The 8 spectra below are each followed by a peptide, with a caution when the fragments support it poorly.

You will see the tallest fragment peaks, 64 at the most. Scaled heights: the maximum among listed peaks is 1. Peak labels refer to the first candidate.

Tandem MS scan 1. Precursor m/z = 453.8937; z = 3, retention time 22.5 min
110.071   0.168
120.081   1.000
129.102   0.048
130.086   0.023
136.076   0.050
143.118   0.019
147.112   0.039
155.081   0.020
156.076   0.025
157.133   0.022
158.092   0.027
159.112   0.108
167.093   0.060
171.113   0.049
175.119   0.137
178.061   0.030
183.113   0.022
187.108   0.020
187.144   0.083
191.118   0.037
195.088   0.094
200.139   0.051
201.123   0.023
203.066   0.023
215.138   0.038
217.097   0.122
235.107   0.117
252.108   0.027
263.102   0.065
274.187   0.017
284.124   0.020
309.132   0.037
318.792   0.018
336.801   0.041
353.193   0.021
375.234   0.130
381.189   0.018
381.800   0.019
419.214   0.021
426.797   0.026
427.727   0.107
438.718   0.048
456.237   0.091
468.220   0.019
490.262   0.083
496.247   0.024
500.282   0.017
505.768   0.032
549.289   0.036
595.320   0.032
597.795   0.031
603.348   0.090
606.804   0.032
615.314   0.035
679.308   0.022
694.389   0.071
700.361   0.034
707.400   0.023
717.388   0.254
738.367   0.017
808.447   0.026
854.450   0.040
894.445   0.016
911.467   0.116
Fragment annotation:
| m/z | ion |
|---|---|
| 175.119 | y1 +R |
| 274.187 | y2 +V |
| 375.234 | y3 +T |
| 490.262 | y4 +D |
| 603.348 | y5 +L |
| 717.388 | y6 +N |
| 854.450 | y7 +H |
| 427.727 | y7(2+) |
| 911.467 | y8 +G |
| 456.237 | y8(2+) |
| 505.768 | y9(2+) +V |
| 549.289 | y10(2+) +S |
| 606.804 | y11(2+) +D |
| 263.102 | b2 +FD |
| 158.092 | y1-NH3 |
| 700.361 | y6-NH3 |
| 419.214 | y7-NH3(2+) |
| 894.445 | y8-NH3 |
| 597.795 | y11-H2O(2+) |
| 235.107 | a2 |
| 159.112 | int. SV-CO |
| 167.093 | int. GH-CO |
| 183.113 | int. TV-H2O |
| 187.108 | int. SV |
| 195.088 | int. GH |
| 201.123 | int. TV |
| 203.066 | int. DS |
| 252.108 | int. HN |
| 309.132 | int. GHN |
| 381.189 | int. SVGH |
| 110.071 | imm(H) |
| 120.081 | imm(F) |
Putative IDs: {"FDSVGHNLDTVR": "confident"}
Stretches of unproven order: none

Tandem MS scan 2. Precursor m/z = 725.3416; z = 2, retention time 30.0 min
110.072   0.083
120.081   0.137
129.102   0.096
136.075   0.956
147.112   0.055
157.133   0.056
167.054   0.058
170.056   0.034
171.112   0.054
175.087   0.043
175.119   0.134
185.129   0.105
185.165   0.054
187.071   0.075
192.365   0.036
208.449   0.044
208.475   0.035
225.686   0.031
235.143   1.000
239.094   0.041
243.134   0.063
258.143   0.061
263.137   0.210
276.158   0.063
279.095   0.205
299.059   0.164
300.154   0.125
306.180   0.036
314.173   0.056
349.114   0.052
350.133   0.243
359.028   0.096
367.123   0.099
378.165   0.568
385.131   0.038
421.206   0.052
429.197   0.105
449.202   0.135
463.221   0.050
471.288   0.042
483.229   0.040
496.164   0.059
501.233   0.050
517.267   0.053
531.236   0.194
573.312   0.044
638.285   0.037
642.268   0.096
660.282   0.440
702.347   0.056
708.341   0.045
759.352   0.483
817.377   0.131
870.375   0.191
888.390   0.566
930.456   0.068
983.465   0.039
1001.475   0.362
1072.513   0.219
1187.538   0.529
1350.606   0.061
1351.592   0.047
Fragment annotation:
| m/z | ion |
|---|---|
| 147.112 | y1 +K |
| 276.158 | y2 +E |
| 531.236 | y5 +N[Ammonia-loss]GT |
| 660.282 | y6 +E |
| 759.352 | y7 +V |
| 888.390 | y8 +E |
| 1001.475 | y9 +L |
| 1072.513 | y10 +A |
| 1187.538 | y11 +D |
| 1350.606 | y12 +Y |
| 263.137 | b2 +VY |
| 378.165 | b3 +D |
| 449.202 | b4 +A |
| 129.102 | y1-H2O |
| 258.143 | y2-H2O |
| 642.268 | y6-H2O |
| 870.375 | y8-H2O |
| 983.465 | y9-H2O |
| 235.143 | a2 |
| 421.206 | a4 |
| 157.133 | int. AL-CO |
| 185.129 | int. AL |
| 187.071 | int. DA |
| 243.134 | int. LE |
| 279.095 | int. YD |
| 300.154 | int. DAL |
| 314.173 | int. ALE |
| 350.133 | int. YDA |
| 385.131 | int. EN[Ammonia-loss]GT |
| 429.197 | int. DALE |
| 136.075 | imm(Y) |
Putative IDs: {"VYDALEVEN[Ammonia-loss]GTEK": "leaning"}

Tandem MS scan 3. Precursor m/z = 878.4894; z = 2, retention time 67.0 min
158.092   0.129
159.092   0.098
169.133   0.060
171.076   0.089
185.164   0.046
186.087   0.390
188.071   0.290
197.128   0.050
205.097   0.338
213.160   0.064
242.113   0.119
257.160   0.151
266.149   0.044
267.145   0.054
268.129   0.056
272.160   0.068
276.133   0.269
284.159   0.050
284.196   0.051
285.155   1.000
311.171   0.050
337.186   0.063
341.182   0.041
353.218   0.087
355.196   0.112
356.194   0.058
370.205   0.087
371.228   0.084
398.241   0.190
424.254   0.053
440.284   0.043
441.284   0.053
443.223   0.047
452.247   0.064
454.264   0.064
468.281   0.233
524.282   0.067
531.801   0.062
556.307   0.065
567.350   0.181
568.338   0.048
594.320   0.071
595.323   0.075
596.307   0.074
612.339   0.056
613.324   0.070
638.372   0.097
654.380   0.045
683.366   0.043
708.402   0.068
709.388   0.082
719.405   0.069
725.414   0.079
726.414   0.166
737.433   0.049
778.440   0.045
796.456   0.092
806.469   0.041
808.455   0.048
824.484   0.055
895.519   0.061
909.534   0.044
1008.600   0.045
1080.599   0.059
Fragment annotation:
| m/z | ion |
|---|---|
| 205.097 | y1 +W |
| 276.133 | y2 +A |
| 186.087 | b2 +NA |
| 285.155 | b3 +V |
| 398.241 | b4 +L |
| 556.307 | b6 +AS |
| 613.324 | b7 +G |
| 726.414 | b8 +L |
| 1080.599 | b12 |
| 267.145 | b3-H2O |
| 268.129 | b3-NH3 |
| 452.247 | b5-NH3 |
| 595.323 | b7-H2O |
| 596.307 | b7-NH3 |
| 708.402 | b8-H2O |
| 709.388 | b8-NH3 |
| 158.092 | a2 |
| 257.160 | a3 |
| 169.133 | int. PV-CO |
| 185.164 | int. VL-CO |
| 197.128 | int. PV |
| 213.160 | int. VL |
| 266.149 | int. PVS-H2O |
| 272.160 | int. LAS |
| 284.159 | int. PVS |
| 284.196 | int. AVL |
| 355.196 | int. SGLP |
| 371.228 | int. VLAS |
| 468.281 | int. PVSAL |
| 567.350 | int. PVSALV |
| 159.092 | imm(W) |
Putative IDs: {"NAVLASGLPVSALVSTAW": "confident"}
Stretches of unproven order: N1-A2, A5-S6, P9-A12, L13-T16

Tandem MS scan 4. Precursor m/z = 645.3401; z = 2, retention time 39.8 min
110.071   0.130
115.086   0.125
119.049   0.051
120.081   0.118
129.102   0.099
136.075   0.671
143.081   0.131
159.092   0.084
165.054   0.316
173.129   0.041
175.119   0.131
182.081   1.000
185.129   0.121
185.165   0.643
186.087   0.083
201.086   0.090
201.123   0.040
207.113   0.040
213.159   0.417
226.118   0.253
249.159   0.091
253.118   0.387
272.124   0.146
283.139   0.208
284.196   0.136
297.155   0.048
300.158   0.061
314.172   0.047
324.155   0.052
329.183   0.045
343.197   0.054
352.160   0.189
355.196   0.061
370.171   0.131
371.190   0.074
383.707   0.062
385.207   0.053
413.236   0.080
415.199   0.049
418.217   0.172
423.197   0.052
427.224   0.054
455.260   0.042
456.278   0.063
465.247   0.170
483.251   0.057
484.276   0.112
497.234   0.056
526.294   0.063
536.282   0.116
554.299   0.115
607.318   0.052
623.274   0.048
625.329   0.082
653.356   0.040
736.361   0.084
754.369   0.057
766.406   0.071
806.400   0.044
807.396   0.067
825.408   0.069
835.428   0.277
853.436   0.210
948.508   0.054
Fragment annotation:
| m/z | ion |
|---|---|
| 182.081 | y1 +Y |
| 253.118 | y2 +A |
| 324.155 | y3 +A |
| 806.400 | y8 |
| 213.159 | b2 +VI |
| 284.196 | b3 +A |
| 413.236 | b4 +E |
| 484.276 | b5 +A |
| 766.406 | b8 +PQG |
| 853.436 | b9 +S |
| 835.428 | b9-H2O |
| 948.508 | b10-H2O |
| 185.165 | a2 |
| 456.278 | a5 |
| 115.086 | int. AA-CO |
| 143.081 | int. AA |
| 173.129 | int. SI-CO |
| 185.129 | int. IA |
| 186.087 | int. QG |
| 201.086 | int. AE |
| 201.123 | int. SI |
| 226.118 | int. PQ |
| 272.124 | int. AEA |
| 283.139 | int. PQG |
| 297.155 | int. APQ |
| 314.172 | int. IAE |
| 329.183 | int. GSIA |
| 343.197 | int. SIAA |
| 370.171 | int. PQGS |
| 385.207 | int. IAEA |
| 483.251 | int. PQGSI |
| 136.075 | imm(Y) |
Putative IDs: {"VIAEAPQGSIAAY": "confident"}
Stretches of unproven order: V1-I2, P6-G8

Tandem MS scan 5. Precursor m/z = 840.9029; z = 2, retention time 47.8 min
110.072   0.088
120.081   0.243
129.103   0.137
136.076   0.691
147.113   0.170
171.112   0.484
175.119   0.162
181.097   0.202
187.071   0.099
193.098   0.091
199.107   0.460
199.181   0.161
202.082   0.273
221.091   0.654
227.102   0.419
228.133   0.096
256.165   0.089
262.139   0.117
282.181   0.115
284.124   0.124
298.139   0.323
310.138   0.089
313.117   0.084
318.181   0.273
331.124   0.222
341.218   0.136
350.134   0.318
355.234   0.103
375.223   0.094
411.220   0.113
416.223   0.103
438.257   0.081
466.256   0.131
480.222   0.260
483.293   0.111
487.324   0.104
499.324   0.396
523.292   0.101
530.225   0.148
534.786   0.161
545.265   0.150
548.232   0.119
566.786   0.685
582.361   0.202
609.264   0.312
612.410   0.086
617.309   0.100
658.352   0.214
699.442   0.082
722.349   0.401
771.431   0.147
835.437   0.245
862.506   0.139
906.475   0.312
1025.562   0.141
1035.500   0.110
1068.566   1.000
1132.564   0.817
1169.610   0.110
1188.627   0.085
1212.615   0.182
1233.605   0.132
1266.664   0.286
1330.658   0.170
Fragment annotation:
| m/z | ion |
|---|---|
| 175.119 | y1 +R |
| 480.222 | y4 +SAM[Oxidation] |
| 609.264 | y5 +E |
| 722.349 | y6 +L |
| 835.437 | y7 +L |
| 906.475 | y8 +A |
| 1132.564 | y10 +PE |
| 566.786 | y10(2+) |
| 1233.605 | y11 +T |
| 617.309 | y11(2+) |
| 1330.658 | y12 +P |
| 221.091 | b2 +YG |
| 350.134 | b3 +E |
| 548.232 | b5 +PT |
| 416.223 | y4-CH4SO |
| 545.265 | y5-CH4SO |
| 658.352 | y6-CH4SO |
| 771.431 | y7-CH4SO |
| 1068.566 | y10-CH4SO |
| 534.786 | y10-CH4SO(2+) |
| 1169.610 | y11-CH4SO |
| 1266.664 | y12-CH4SO |
| 530.225 | b5-H2O |
| 193.098 | a2 |
| 284.124 | int. GEP |
| 298.139 | int. PEA |
| 411.220 | int. PEAL |
| 136.076 | imm(Y) |
Putative IDs: {"YGEPTPEALLESAM[Oxidation]R picked at isotope +1": "confident"}
Stretches of unproven order: Y1-G2, P6-E7, S12-M14

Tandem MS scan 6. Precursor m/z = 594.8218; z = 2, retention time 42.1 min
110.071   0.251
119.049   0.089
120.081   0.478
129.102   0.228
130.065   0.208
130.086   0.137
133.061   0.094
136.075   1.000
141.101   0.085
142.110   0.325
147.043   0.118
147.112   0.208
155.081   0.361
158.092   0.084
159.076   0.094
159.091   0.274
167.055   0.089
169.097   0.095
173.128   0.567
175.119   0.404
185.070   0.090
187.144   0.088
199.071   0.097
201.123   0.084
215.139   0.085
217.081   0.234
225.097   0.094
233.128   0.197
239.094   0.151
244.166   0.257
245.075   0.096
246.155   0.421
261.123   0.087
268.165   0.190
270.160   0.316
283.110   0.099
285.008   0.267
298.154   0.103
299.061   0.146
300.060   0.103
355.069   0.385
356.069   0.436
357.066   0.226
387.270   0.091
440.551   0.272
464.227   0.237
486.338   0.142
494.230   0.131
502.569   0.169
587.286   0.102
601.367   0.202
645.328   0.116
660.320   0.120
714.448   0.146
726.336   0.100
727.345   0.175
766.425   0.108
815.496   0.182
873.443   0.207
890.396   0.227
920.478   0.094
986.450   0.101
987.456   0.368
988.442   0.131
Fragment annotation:
| m/z | ion |
|---|---|
| 175.119 | y1 +R |
| 387.270 | y3 +VL |
| 486.338 | y4 +V |
| 601.367 | y5 +D |
| 714.448 | y6 +L |
| 815.496 | y7 +T |
| 245.075 | b2 +DE |
| 158.092 | y1-NH3 |
| 217.081 | a2 |
Putative IDs: {"DEQTLDVVLR picked at isotope +1": "fairly confident"}
Stretches of unproven order: D1-E2, V8-L9

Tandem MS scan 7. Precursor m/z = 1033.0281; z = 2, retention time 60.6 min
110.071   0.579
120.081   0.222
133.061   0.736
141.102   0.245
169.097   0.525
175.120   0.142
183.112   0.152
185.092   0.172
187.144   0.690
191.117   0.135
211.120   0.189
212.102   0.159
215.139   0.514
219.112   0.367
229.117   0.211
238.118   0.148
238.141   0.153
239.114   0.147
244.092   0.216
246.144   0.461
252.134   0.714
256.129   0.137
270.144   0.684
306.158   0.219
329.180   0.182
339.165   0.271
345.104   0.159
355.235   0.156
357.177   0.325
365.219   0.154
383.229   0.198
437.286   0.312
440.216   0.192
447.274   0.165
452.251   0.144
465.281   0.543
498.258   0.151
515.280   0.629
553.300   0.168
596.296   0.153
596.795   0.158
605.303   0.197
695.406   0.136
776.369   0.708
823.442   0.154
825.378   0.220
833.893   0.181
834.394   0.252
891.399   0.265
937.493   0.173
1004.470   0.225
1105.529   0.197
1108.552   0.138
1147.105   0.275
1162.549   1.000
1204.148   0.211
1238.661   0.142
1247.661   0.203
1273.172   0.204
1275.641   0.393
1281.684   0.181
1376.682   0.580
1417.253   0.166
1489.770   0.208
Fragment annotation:
| m/z | ion |
|---|---|
| 175.120 | y1 +R |
| 306.158 | y2 +M |
| 776.369 | y7 |
| 891.399 | y8 +D |
| 1004.470 | y9 +L |
| 1105.529 | y10 +T |
| 1162.549 | y11 +G |
| 1275.641 | y12 +I |
| 1376.682 | y13 +T |
| 1489.770 | y14 +L |
| 219.112 | b2 +FA |
| 191.117 | a2 |
| 244.092 | int. N[Deamidated]GA |
| 357.177 | int. ALN[Deamidated]G |
| 120.081 | imm(F) |
Putative IDs: {"FALN[Deamidated]GALTIGTLDGANVEMR picked at isotope +1": "fairly confident"}
Stretches of unproven order: F1-A2, L3-A6, G14-E18

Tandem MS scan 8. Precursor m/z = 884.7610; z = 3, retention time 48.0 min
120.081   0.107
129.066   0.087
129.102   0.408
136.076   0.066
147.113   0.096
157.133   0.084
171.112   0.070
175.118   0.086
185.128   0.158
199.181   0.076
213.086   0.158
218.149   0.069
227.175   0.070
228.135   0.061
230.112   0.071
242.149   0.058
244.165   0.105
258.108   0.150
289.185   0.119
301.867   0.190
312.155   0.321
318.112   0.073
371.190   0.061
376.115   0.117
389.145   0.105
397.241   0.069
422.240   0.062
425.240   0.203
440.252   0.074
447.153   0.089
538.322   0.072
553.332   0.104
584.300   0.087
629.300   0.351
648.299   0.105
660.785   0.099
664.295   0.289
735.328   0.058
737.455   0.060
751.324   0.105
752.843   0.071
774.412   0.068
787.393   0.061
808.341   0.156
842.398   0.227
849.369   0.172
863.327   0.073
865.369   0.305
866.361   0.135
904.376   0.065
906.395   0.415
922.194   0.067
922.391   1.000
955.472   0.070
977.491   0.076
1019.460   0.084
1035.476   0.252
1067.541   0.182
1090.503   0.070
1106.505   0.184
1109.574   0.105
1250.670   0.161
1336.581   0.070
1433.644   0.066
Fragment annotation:
| m/z | ion |
|---|---|
| 147.113 | y1 +K |
| 218.149 | y2 +A |
| 289.185 | y3 +A |
| 664.295 | y6 +PM[Dioxidation]D |
| 751.324 | y7 +S |
| 808.341 | y8 +G |
| 865.369 | y9 +G |
| 922.391 | y10 +G |
| 1035.476 | y11 +L |
| 129.066 | b2 +GA |
| 258.108 | b3 +E |
| 129.102 | y1-H2O |
| 904.376 | y10-H2O |
| 863.327 | b8-H2O |
| 230.112 | a3 |
| 228.135 | int. LGG |
| 242.149 | int. ALG |
| 312.155 | int. PDV |
| 376.115 | int. PM[Dioxidation]D |
| 425.240 | int. PDVI |
| 440.252 | int. KPDV |
| 447.153 | int. PM[Dioxidation]DA |
| 538.322 | int. PDVII |
| 120.081 | imm(F) |
Putative IDs: {"GAEQM[Oxidation]NSFKPDVIIALGGGSPM[Dioxidation]DAAK": "fairly confident"}
Stretches of unproven order: G1-A2, Q4-A15, P21-D23

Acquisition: Digestion protease: trypsin. MS2 spectra: HCD, acquired on Q Exactive.